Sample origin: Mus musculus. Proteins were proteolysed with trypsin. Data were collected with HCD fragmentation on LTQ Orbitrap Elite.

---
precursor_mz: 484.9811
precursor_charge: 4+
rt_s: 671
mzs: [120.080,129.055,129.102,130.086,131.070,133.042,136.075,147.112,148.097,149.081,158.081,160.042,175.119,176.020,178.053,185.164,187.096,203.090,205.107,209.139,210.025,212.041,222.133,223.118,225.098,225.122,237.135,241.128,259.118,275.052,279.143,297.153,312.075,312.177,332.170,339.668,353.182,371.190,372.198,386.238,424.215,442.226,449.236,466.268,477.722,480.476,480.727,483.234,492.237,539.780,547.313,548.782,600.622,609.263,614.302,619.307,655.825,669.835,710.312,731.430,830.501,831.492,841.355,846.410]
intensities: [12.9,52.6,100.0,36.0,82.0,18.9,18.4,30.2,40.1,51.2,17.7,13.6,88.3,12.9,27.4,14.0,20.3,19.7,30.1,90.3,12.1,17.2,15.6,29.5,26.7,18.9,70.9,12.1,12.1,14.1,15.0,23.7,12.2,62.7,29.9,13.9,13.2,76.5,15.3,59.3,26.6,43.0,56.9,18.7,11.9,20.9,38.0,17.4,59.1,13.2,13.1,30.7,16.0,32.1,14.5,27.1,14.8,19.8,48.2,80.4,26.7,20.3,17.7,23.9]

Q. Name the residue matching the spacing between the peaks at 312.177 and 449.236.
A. The gap comes to 137.059. The residue that fits is histidine (H), residue mass 137.059.

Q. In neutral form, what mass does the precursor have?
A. From (m/z − 1.00728) × 4 we get 1935.895 Da.

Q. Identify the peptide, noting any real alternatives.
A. HSKDRFPDIMTC(cam)HHR (prob. 99%)

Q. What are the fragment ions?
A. imm(F) 120.08; imm(C(cam)) 133.04; y1 175.12; b2 225.10; y3^2+ 225.12; y2 312.18; y3 449.24; y7^2+ 477.72; precursor-H2O^4+ 480.48; precursor-NH3^4+ 480.73; b8-H2O^2+ 483.23; b8^2+ 492.24; b9-H2O^2+ 539.78; b9^2+ 548.78; y14^3+ 600.62; y4 609.26; b10^2+ 614.30; b11-H2O^2+ 655.83; y5 710.31; y6 841.36